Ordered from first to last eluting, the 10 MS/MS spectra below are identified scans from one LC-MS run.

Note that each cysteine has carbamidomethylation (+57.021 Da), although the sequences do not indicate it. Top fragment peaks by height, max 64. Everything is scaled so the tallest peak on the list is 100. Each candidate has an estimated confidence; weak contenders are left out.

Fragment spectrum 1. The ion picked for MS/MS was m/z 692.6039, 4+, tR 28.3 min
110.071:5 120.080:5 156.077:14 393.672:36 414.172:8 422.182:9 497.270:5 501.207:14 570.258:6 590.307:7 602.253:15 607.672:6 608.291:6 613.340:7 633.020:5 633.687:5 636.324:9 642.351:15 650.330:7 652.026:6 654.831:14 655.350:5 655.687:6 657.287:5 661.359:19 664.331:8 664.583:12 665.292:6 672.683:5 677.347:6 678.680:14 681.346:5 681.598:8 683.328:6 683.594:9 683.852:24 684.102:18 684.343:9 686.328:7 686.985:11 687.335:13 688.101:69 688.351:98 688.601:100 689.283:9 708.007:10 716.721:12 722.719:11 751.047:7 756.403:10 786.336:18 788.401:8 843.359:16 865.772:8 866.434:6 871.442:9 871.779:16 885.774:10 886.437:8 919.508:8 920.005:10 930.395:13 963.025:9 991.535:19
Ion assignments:
| m/z | ion |
|---|---|
| 156.077 | y1 +H |
| 414.172 | y4 +GSN |
| 501.207 | y5 +S |
| 602.253 | y6 +T |
| 689.283 | y7 +S |
| 786.336 | y8 +P |
| 393.672 | y8²⁺ |
| 843.359 | y9 +G |
| 422.182 | y9²⁺ |
| 930.395 | y10 +S |
| 708.007 | y20³⁺ |
| 788.401 | y22³⁺ +LK |
| 866.434 | y24³⁺ +SF |
| 664.331 | y25⁴⁺ +G |
| 919.508 | b16²⁺ |
| 613.340 | b16³⁺ |
| 963.025 | b17²⁺ +S |
| 642.351 | b17³⁺ |
| 991.535 | b18²⁺ +G |
| 661.359 | b18³⁺ |
| 722.719 | b20³⁺ +PS |
| 756.403 | b21³⁺ +T |
| 871.442 | b25³⁺ |
| 688.101 | p-H2O⁴⁺ |
| 688.351 | p-NH3⁴⁺ |
| 110.071 | imm H |
| 120.080 | imm F |
| 664.583 | y25⁴⁺ M+1 |
| 688.601 | p-NH3⁴⁺ M+1 |
| 871.779 | b25³⁺ M+1 |
| 920.005 | b16²⁺ M+1 |
Peptide call: IGSFLKPRPHNIKDSFSGPSTSGSNH (prob. 0.90)
Error: +1.0 ppm
Observed mass: 2766.386 Da
Residues the ladder does not order: S3-F4, L5-K6, P7-F16, G23-N25

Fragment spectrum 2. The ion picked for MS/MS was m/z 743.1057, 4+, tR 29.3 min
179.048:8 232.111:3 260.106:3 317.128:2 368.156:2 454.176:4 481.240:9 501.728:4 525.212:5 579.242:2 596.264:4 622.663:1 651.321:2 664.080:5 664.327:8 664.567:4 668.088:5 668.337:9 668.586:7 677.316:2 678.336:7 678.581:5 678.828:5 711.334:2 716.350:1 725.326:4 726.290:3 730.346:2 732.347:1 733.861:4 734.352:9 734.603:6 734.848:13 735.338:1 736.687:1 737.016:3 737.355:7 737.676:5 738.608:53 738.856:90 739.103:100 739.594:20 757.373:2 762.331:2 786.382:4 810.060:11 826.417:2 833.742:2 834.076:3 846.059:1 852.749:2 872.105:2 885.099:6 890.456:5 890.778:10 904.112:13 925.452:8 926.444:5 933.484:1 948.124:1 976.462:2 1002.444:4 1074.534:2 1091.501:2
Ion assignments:
| m/z | ion |
|---|---|
| 179.048 | y1 +C |
| 1002.444 | y10 |
| 501.728 | y10²⁺ |
| 757.373 | y22³⁺ |
| 786.382 | y23³⁺ +S |
| 810.060 | y24³⁺ +A |
| 833.742 | y25³⁺ +A |
| 852.749 | y26³⁺ +G |
| 885.099 | y27³⁺ +P |
| 664.080 | y27⁴⁺ |
| 904.112 | y28³⁺ +G |
| 678.336 | y28⁴⁺ |
| 260.106 | b2 +QM |
| 317.128 | b3 +G |
| 454.176 | b5-NH3 |
| 525.212 | b6-NH3 |
| 925.452 | b19-NH3²⁺ |
| 232.111 | a2 |
| 738.608 | p-H2O⁴⁺ |
| 738.856 | p-NH3⁴⁺ |
| 664.327 | y27⁴⁺ M+1 |
| 678.581 | y28⁴⁺ M+1 |
| 678.828 | y28⁴⁺ M+2 |
| 739.103 | p-NH3⁴⁺ M+1 |
| 834.076 | y25³⁺ M+1 |
Peptide call: QMGPGAASGGERPNLKIDSTPVKPAGGGCC (prob. 0.90)
Error: -0.6 ppm
Observed mass: 2968.394 Da
Residues the ladder does not order: Q1-M2, G9-T20, P21-C29

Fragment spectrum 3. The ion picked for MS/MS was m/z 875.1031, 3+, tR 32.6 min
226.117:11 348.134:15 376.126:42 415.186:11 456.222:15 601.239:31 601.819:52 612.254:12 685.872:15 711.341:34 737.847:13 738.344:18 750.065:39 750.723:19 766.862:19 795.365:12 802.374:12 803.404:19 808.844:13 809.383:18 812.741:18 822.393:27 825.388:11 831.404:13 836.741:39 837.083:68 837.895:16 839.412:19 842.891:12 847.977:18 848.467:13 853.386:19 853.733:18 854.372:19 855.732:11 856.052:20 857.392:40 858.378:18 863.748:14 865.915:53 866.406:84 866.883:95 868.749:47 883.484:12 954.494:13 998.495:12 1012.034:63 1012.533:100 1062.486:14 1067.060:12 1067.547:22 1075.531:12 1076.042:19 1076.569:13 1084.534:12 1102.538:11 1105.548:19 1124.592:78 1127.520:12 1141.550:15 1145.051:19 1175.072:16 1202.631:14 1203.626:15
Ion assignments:
| m/z | ion |
|---|---|
| 456.222 | y4 |
| 1202.631 | y11 |
| 601.819 | y11²⁺ |
| 685.872 | y13²⁺ +PA |
| 847.977 | y16²⁺ +PVK |
| 883.484 | y17²⁺ +A |
| 1012.034 | y19²⁺ +PC |
| 1076.042 | y20²⁺ +Q |
| 1124.592 | y21²⁺ +P |
| 803.404 | y22³⁺ +C |
| 376.126 | b4 |
| 601.239 | b6 +PQ |
| 711.341 | b14²⁺ |
| 1084.534 | b21²⁺ |
| 954.494 | y18-H2O²⁺ |
| 1067.060 | y20-H2O²⁺ |
| 1067.547 | y20-NH3²⁺ |
| 842.891 | b17-H2O²⁺ |
| 1075.531 | b21-H2O²⁺ |
| 348.134 | a4 |
| 1012.533 | y19²⁺ M+1 |
| 1203.626 | y11 M+1 |
Peptide call: TGGCPQPCAPVKPAPPSSLKHPGWP (prob. 0.90)
Error: +1.5 ppm
Observed mass: 2622.287 Da
Residues the ladder does not order: T1-G3, P7-C8, P10-K12, P13-A14, P15-H21, P22-P25

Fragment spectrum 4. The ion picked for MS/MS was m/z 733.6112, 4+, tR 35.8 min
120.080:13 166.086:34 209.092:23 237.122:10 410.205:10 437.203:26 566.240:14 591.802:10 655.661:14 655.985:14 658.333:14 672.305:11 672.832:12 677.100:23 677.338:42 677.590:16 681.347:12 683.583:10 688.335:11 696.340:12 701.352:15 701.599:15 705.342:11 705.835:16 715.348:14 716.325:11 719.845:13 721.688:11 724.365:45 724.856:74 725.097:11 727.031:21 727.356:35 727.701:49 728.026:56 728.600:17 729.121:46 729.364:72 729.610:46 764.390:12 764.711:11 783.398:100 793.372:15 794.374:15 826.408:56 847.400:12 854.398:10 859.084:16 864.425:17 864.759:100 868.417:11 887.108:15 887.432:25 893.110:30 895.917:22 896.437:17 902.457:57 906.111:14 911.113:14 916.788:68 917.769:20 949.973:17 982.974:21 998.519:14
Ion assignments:
| m/z | ion |
|---|---|
| 166.086 | y1 +F |
| 237.122 | y2 +A |
| 982.974 | y17²⁺ |
| 655.661 | y17³⁺ |
| 764.390 | y20³⁺ +GLR |
| 783.398 | y21³⁺ +G |
| 826.408 | y22³⁺ +E |
| 864.759 | y23³⁺ +D |
| 902.457 | y24³⁺ +L |
| 701.352 | y25⁴⁺ +P |
| 209.092 | b2-H2O |
| 437.203 | b4-H2O |
| 566.240 | b5-H2O |
| 793.372 | b8-H2O |
| 729.121 | p-H2O⁴⁺ |
| 729.364 | p-NH3⁴⁺ |
| 120.080 | imm F |
| 701.599 | y25⁴⁺ M+1 |
| 729.610 | p-NH3⁴⁺ M+1 |
| 794.374 | b8-H2O M+1 |
Peptide call: EPLDEGGLRPPPPRPRPLPCSCESAF (prob. 0.90)
Error: -0.4 ppm
Observed mass: 2930.416 Da
Residues the ladder does not order: G7-R9, P10-S24

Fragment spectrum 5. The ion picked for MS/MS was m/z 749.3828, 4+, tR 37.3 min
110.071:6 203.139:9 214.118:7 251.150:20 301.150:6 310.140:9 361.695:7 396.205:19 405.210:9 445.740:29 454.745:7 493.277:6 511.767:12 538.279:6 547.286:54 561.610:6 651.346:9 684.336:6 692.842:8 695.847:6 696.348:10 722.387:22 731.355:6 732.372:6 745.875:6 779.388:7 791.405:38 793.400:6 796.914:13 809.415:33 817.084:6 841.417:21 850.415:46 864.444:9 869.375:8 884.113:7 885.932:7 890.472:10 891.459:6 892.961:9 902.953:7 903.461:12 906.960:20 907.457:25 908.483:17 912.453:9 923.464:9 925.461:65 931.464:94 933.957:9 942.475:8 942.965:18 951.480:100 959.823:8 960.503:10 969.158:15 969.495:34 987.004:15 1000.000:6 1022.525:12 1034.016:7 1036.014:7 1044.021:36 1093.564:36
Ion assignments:
| m/z | ion |
|---|---|
| 203.139 | y2 +LA |
| 796.914 | y16²⁺ |
| 902.953 | y18²⁺ +PD |
| 951.480 | y19²⁺ +P |
| 987.004 | y20²⁺ +A |
| 1044.021 | y21²⁺ +N |
| 696.348 | y21³⁺ |
| 251.150 | b2 +HL |
| 493.277 | b4 +LE |
| 651.346 | b6 +TG |
| 722.387 | b7 +A |
| 361.695 | b7²⁺ |
| 809.415 | b8 +S |
| 405.210 | b8²⁺ |
| 908.483 | b9 +V |
| 454.745 | b9²⁺ |
| 1022.525 | b10 +N |
| 511.767 | b10²⁺ |
| 1093.564 | b11 +A |
| 547.286 | b11²⁺ |
| 779.388 | b22³⁺ |
| 817.084 | b23³⁺ +L |
| 864.444 | b25³⁺ +AA |
| 912.453 | b27³⁺ +GS |
| 931.464 | b28³⁺ +G |
| 969.158 | b29³⁺ +L |
| 942.475 | y19-H2O²⁺ |
| 942.965 | y19-NH3²⁺ |
| 791.405 | b8-H2O |
| 396.205 | b8-H2O²⁺ |
| 890.472 | b9-H2O |
| 445.740 | b9-H2O²⁺ |
| 538.279 | b11-H2O²⁺ |
| 692.842 | b14-H2O²⁺ |
| 885.932 | b17-NH3²⁺ |
| 214.118 | VN internal |
| 301.150 | SVN internal |
| 310.140 | PPD internal |
| 110.071 | imm H |
| 903.461 | y18²⁺ M+1 |
| 969.495 | b29³⁺ M+1 |
Peptide call: HLLETGASVNAPPDPCKQSPVHLAAGSGLA (prob. 0.99)
Error: -0.3 ppm
Observed mass: 2993.502 Da
Residues the ladder does not order: H1-L2, L3-E4, T5-G6, P13-D14, P15-H22, G26-S27

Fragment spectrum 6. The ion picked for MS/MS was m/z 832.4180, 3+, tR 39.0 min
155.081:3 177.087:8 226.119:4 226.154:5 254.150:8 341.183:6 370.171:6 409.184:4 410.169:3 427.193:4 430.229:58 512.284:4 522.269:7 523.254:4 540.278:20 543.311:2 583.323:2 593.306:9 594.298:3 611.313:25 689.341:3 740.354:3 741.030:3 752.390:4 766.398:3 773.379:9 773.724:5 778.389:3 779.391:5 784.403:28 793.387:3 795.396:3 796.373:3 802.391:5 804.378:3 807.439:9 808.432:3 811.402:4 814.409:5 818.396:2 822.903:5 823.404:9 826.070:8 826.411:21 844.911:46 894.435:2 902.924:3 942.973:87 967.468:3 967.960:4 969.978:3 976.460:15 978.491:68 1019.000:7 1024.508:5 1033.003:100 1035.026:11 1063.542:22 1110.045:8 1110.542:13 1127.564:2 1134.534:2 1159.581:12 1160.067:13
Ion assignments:
| m/z | ion |
|---|---|
| 796.373 | y15²⁺ |
| 844.911 | y16²⁺ +P |
| 894.435 | y17²⁺ +V |
| 1035.026 | y20²⁺ +IAP |
| 1063.542 | y21²⁺ +G |
| 1127.564 | y22²⁺ +Q |
| 784.403 | y23³⁺ +P |
| 370.171 | b4 |
| 427.193 | b5 +G |
| 540.278 | b6 +I |
| 611.313 | b7 +A |
| 807.439 | b9 +PV |
| 942.973 | b18²⁺ |
| 978.491 | b19²⁺ +A |
| 409.184 | b5-H2O |
| 410.169 | b5-NH3 |
| 522.269 | b6-H2O |
| 523.254 | b6-NH3 |
| 593.306 | b7-H2O |
| 594.298 | b7-NH3 |
| 969.978 | b19-NH3²⁺ |
| 512.284 | a6 |
| 826.411 | p-H2O³⁺ |
| 155.081 | GP internal |
| 226.119 | PQ internal |
Peptide call: SGPQGIAPVPPPRDLSWEAGHGGNV (prob. 0.90)
Error: -1.3 ppm
Observed mass: 2494.232 Da
Residues the ladder does not order: S1-G2, P11-E18, G20-V25

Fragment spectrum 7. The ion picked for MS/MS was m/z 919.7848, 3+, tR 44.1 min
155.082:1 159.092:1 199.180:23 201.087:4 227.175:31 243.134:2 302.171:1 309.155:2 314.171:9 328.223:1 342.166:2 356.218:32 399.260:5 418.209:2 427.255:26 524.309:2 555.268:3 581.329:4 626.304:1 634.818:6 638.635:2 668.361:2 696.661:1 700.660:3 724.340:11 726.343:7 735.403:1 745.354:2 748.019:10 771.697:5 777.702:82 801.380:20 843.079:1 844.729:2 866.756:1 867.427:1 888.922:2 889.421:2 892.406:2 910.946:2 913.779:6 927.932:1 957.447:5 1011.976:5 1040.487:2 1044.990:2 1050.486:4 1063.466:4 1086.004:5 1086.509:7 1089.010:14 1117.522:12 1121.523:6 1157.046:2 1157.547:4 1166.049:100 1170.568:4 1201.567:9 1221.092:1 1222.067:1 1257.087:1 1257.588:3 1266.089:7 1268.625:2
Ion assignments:
| m/z | ion |
|---|---|
| 418.209 | y4 |
| 555.268 | y5 +H |
| 626.304 | y6 +A |
| 1268.625 | y12 |
| 634.818 | y12²⁺ |
| 892.406 | y17²⁺ |
| 927.932 | y18²⁺ +A |
| 1011.976 | y20²⁺ +PA |
| 1040.487 | y21²⁺ +G |
| 1089.010 | y22²⁺ +P |
| 1117.522 | y23²⁺ +G |
| 1166.049 | y24²⁺ +P |
| 1201.567 | y25²⁺ +A |
| 801.380 | y25³⁺ |
| 1266.089 | y26²⁺ +E |
| 227.175 | b2 +LL |
| 356.218 | b3 +E |
| 427.255 | b4 +A |
| 524.309 | b5 +P |
| 581.329 | b6 +G |
| 735.403 | b8 +PG |
| 1170.568 | b24²⁺ |
| 1157.046 | y24-H2O²⁺ |
| 1257.087 | y26-H2O²⁺ |
| 199.180 | a2 |
| 328.223 | a3 |
| 399.260 | a4 |
| 913.779 | p-H2O³⁺ |
| 155.082 | PG internal |
| 201.087 | EA internal |
| 243.134 | LE internal |
| 309.155 | PGPG internal |
| 314.171 | LEA internal |
| 159.092 | imm W |
| 1157.547 | y24-H2O²⁺ M+1 |
| 1257.588 | y26-H2O²⁺ M+1 |
Peptide call: LLEAPGPGPAAAEAEDARGWTAAHWAAA (prob. 0.90)
Error: +0.7 ppm
Observed mass: 2756.333 Da
Residues the ladder does not order: P9-A10, A12-D16, A17-A22, W25-A28

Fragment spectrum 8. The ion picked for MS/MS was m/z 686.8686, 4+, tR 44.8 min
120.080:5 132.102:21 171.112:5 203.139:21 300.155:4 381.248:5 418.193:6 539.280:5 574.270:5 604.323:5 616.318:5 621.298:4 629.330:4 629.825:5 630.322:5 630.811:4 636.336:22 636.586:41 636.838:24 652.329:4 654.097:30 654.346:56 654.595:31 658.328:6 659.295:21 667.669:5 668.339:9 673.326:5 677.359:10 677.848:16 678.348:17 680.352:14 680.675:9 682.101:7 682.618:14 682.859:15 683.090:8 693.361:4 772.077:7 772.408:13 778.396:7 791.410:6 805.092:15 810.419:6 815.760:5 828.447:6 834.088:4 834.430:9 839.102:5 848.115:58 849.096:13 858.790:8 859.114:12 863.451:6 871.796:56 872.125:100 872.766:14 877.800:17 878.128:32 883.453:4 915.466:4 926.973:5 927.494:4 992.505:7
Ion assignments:
| m/z | ion |
|---|---|
| 132.102 | y1 +I |
| 203.139 | y2 +A |
| 815.760 | y22³⁺ |
| 858.790 | y23³⁺ +E |
| 877.800 | y24³⁺ +G |
| 171.112 | b2 +IG |
| 300.155 | b3 +E |
| 629.330 | b11²⁺ |
| 693.361 | b12²⁺ +Q |
| 772.077 | b21³⁺ |
| 805.092 | b22³⁺ +V |
| 848.115 | b23³⁺ +E |
| 871.796 | b24³⁺ +A |
| 992.505 | b18-NH3²⁺ |
| 682.618 | p-NH3⁴⁺ |
| 120.080 | imm F |
| 772.408 | b21³⁺ M+1 |
| 872.125 | b24³⁺ M+1 |
| 878.128 | y24³⁺ M+1 |
Peptide call: IGELQGHYLFVQPAGHRPALEVEAI (prob. 0.90)
Error: +0.3 ppm
Observed mass: 2743.445 Da
Residues the ladder does not order: L4-V11, P13-E21

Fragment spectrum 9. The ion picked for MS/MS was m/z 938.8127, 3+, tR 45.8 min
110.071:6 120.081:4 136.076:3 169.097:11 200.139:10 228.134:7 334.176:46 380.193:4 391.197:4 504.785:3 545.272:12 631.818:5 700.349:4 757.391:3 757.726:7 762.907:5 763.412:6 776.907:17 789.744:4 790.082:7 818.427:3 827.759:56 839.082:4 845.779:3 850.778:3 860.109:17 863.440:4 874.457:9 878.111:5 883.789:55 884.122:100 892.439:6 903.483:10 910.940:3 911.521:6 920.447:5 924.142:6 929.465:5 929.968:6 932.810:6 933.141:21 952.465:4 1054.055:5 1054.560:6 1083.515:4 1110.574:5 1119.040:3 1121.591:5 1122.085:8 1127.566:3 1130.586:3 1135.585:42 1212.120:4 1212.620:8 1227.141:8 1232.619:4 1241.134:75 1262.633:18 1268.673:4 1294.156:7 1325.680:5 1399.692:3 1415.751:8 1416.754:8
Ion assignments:
| m/z | ion |
|---|---|
| 334.176 | y3 +PAF |
| 545.272 | y5 +PN |
| 1262.633 | y11 |
| 631.818 | y11²⁺ |
| 1399.692 | y12 +H |
| 700.349 | y12²⁺ |
| 952.465 | y16²⁺ |
| 1212.620 | y21²⁺ |
| 1294.156 | y22²⁺ +Y |
| 228.134 | b2 +NI |
| 391.197 | b3 +Y |
| 504.785 | b9²⁺ |
| 1268.673 | b11 +PY |
| 1415.751 | b12 +F |
| 776.907 | b13²⁺ +H |
| 903.483 | b15²⁺ +PR |
| 1054.055 | b18²⁺ +PGF |
| 1135.585 | b19²⁺ +Y |
| 1241.134 | b21²⁺ +PN |
| 1232.619 | b21-NH3²⁺ |
| 200.139 | a2 |
| 932.810 | p-H2O³⁺ |
| 933.141 | p-NH3³⁺ |
| 169.097 | PA internal |
| 380.193 | PNPA internal |
| 110.071 | imm H |
| 120.081 | imm F |
| 136.076 | imm Y |
| 1054.560 | b18²⁺ M+1 |
| 1416.754 | b12 M+1 |
Peptide call: NIYPPRGLPPYFHPRPGFYPNPAF (prob. 0.90)
Error: -2.4 ppm
Observed mass: 2813.416 Da
Residues the ladder does not order: N1-I2, P4-L8, P10-Y11, P14-R15, P16-F18, P20-N21, P22-F24

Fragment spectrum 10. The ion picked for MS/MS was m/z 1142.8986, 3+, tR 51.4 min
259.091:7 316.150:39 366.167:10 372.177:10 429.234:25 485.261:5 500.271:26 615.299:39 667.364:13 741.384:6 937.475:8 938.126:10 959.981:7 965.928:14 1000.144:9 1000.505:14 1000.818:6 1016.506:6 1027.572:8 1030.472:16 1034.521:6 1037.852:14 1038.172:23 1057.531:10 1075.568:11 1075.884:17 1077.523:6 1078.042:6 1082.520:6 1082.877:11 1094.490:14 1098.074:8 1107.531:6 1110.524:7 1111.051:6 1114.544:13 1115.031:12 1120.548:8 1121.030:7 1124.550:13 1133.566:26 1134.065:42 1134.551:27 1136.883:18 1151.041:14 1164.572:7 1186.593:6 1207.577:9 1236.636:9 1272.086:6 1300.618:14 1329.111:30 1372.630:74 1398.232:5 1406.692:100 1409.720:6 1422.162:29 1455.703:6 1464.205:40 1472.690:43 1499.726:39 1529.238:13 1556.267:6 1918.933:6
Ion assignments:
| m/z | ion |
|---|---|
| 937.475 | y7 |
| 1186.593 | y19²⁺ |
| 1406.692 | y23²⁺ |
| 1464.205 | y24²⁺ +D |
| 1499.726 | y25²⁺ +A |
| 1556.267 | y26²⁺ +L |
| 1037.852 | y26³⁺ |
| 316.150 | b3 +SDL |
| 429.234 | b4 +L |
| 500.271 | b5 +A |
| 615.299 | b6 +D |
| 1107.531 | b20²⁺ |
| 1082.520 | y8-H2O |
| 1455.703 | y24-NH3²⁺ |
| 1136.883 | p-H2O³⁺ |
Peptide call: SDLLADPEDVNILHSEITNHIYYKTISYY (prob. 0.90)
Error: +2.1 ppm
Observed mass: 3425.674 Da
Residues the ladder does not order: S1-L3, P7-V10, N11-H20, I21-Y22, Y23-Y29

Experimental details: Sample details: run type: standard. Precursor fragmentation: HCD. These are synthetic peptides, not a digest.